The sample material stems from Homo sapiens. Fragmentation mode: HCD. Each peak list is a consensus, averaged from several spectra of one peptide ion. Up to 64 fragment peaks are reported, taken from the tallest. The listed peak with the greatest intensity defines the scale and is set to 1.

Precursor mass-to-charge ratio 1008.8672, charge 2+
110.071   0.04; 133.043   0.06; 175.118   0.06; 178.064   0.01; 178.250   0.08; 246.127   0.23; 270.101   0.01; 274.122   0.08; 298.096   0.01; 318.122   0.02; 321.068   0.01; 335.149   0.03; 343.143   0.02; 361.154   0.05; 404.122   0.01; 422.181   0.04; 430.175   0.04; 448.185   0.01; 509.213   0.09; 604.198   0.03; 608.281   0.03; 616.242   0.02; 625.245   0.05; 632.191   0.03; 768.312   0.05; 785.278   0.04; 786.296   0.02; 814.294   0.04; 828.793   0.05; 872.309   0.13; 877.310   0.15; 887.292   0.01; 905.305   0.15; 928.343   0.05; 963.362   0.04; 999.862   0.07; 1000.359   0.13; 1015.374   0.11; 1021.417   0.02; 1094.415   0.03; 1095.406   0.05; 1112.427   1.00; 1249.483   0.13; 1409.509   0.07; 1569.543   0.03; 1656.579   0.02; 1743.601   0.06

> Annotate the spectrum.
175.118 -> y1, 335.149 -> y2, 422.181 -> y3, 509.213 -> y4, 608.281 -> y5, 768.312 -> y6, 928.343 -> y7, 1015.374 -> y8, 1112.427 -> y9, 1249.483 -> y10, 625.245 -> y10 2+, 1409.509 -> y11, 1569.543 -> y12, 785.278 -> y12 2+, 1656.579 -> y13, 828.793 -> y13 2+, 1743.601 -> y14, 872.309 -> y14 2+, 274.122 -> b2, 361.154 -> b3, 448.185 -> b4, 905.305 -> b7, 318.122 -> y2-NH3, 1094.415 -> y9-H2O, 1095.406 -> y9-NH3, 616.242 -> y10-H2O 2+, 343.143 -> b3-H2O, 430.175 -> b4-H2O, 887.292 -> b7-H2O, 133.043 -> a1, 246.127 -> a2, 877.310 -> a7, 999.862 -> prec-H2O 2+, 1000.359 -> prec-NH3 2+, 270.101 -> int C[Carbamidomethyl]H-CO, 298.096 -> int C[Carbamidomethyl]H, 321.068 -> int C[Carbamidomethyl]C[Carbamidomethyl], 110.071 -> immonium H

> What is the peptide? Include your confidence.
C[Carbamidomethyl]ISSC[Carbamidomethyl]C[Carbamidomethyl]HPSC[Carbamidomethyl]C[Carbamidomethyl]VSSC[Carbamidomethyl]R, probability 99%

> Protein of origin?
Keratin-associated protein 4-3 (KRTAP4-3, Q9BYR4), residues 155 to 170.

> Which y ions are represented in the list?
y1, y2, y3, y4, y5, y6, y7, y8, y9, y10, y11, y12, y13 and y14.